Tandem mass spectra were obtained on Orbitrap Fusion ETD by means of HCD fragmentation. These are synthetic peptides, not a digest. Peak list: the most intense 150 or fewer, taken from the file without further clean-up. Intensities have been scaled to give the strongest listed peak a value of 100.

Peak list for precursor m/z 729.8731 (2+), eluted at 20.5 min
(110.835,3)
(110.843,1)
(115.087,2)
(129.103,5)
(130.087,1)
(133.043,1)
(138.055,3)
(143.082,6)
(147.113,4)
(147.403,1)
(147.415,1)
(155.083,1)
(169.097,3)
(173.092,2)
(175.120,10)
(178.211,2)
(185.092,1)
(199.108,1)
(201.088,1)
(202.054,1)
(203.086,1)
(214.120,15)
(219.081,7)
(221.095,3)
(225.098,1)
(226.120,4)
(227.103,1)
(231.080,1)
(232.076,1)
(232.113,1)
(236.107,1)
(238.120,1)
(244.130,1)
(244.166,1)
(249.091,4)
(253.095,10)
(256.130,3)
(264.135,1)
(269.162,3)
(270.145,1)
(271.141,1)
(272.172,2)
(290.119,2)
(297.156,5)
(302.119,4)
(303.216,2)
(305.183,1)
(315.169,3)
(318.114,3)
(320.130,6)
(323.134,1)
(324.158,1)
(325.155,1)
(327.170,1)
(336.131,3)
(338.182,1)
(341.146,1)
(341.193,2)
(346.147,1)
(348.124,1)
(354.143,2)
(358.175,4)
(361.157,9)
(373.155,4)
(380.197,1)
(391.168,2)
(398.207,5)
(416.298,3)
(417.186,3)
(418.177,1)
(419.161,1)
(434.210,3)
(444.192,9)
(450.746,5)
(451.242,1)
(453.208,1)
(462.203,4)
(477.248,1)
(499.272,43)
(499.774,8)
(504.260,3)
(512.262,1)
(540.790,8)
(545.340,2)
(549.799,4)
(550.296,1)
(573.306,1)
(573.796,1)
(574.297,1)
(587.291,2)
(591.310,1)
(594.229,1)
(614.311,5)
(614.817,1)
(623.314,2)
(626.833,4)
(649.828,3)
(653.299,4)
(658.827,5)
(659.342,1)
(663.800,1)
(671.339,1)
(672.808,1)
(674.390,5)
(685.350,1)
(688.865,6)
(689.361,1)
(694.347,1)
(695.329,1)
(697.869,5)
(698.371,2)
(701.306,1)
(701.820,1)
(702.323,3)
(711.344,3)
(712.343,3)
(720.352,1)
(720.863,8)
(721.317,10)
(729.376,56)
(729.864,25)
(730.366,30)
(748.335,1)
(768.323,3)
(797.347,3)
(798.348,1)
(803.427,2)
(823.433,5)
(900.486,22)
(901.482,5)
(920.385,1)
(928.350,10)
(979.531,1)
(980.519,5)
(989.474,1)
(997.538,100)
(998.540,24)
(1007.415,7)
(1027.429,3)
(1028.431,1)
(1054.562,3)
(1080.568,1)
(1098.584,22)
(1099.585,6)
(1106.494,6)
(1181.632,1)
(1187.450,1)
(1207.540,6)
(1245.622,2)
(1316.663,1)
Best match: AAAM[Oxidation]TPPEEELKR
Conf.: 99%
Chemical formula: C61H103N17O22S
Calculated mass: 1457.7184 Da
Error: +9.1 ppm
Matched intensity: 65%
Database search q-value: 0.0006
Precursor neutral mass: 1457.732 Da
Stretches of unproven order: none
Peak labels:
a2	115.087
b2	143.082
y1	175.120
internal TP	199.108
b3	214.120
internal AM[Oxidation]	219.081
internal M[Oxidation]T-CO	221.095
internal PE	227.103
internal M[Oxidation]T-H2O	231.080
internal M[Oxidation]T	249.091
internal AAM[Oxidation]	290.119
b4-CH4SO	297.156
internal AM[Oxidation]T-H2O	302.119
y2	303.216
internal AM[Oxidation]T	320.130
internal PPE	324.158
internal M[Oxidation]TP	346.147
b4	361.157
internal AAM[Oxidation]T	391.168
b5-CH4SO	398.207
y3	416.298
internal AM[Oxidation]TP	417.186
a5	434.210
b5-H2O	444.192
y7++	450.746
y7++ isotope	451.242
internal PPEE	453.208
b5	462.203
y8++	499.272
y8++ isotope	499.774
y9-H2O++	540.790
y4	545.340
y9++	549.799
y9++ isotope	550.296
y10-CH4SO++	591.310
y10-H2O++	614.311
y10-H2O++ isotope	614.817
y10++	623.314
y11-CH4SO++	626.833
y11-H2O++	649.828
y11++	658.827
y5	674.390
y12-H2O++	685.350
y12++	694.347
internal PPEEEL	695.329
parent-CH4SO++	697.869
parent-CH4SO++ isotope	698.371
parent-H2O++	720.863
parent++	729.864
parent++ isotope	730.366
y6	803.427
y7	900.486
y7 isotope	901.482
y8-H2O	979.531
y8-NH3	980.519
y8	997.538
y8 isotope	998.540
y9-H2O	1080.568
y9	1098.584
y9 isotope	1099.585
y10-CH4SO	1181.632
y10	1245.622
y11	1316.663